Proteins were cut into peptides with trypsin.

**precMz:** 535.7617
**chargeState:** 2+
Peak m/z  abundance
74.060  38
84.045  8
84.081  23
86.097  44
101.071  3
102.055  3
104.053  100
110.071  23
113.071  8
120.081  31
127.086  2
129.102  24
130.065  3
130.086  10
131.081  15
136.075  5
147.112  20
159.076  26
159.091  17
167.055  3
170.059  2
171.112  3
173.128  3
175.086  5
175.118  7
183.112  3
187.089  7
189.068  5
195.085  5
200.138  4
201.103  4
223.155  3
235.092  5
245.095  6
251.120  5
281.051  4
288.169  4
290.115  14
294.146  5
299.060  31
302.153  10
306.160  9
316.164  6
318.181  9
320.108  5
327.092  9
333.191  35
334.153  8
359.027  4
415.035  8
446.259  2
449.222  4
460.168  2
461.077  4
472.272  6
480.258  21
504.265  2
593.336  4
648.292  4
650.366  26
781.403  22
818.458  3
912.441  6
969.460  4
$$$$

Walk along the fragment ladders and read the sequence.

A neutral mass of 1069.509 Da follows from the precursor at m/z 535.7617 with charge 2+.

The y series is read from the C-terminus and starts from water plus a proton (19.018):
y1 147.112: +128.094 = K
y2 333.191: +186.079 = W
y3 480.258: +147.067 = F
y4 593.336: +113.078 = L/I
y5 650.366: +57.030 = G
y6 781.403: +131.037 = M
y7 912.441: +131.038 = M
y8 969.460: +57.019 = G
MH+ - last y ion: 101.06 = T

Start at 1.007 (a proton) and follow the b series from the N-terminus:
b2 159.076: +158.069 = perhaps A + S, or G + T (order unknown)
b3 290.115: +131.039 = M

The match is the peptide TGMMGIFWK. Its calculated mass is 1069.509 Da. Caveat: nothing in these steps tells L from I.

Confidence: firm
Fragment ions: a1 (74.060), K-NH3 immonium (84.081), L/I immonium (86.097), M immonium (104.053), F immonium (120.081), y1-H2O (129.102), y1-NH3 (130.086), a2 (131.081), y1 (147.112), b2 (159.076), W immonium (159.091), GI internal (171.112), GM internal (189.068), b3 (290.115), MGI internal (302.153), FW-CO internal (306.160), y2-NH3 (316.164), GIF internal (318.181), GMM internal (320.108), y2 (333.191), FW internal (334.153), MGIF internal (449.222), b5-H2O (460.168), y3 (480.258), y4 (593.336), y5 (650.366), y6 (781.403), y7 (912.441), y8 (969.460)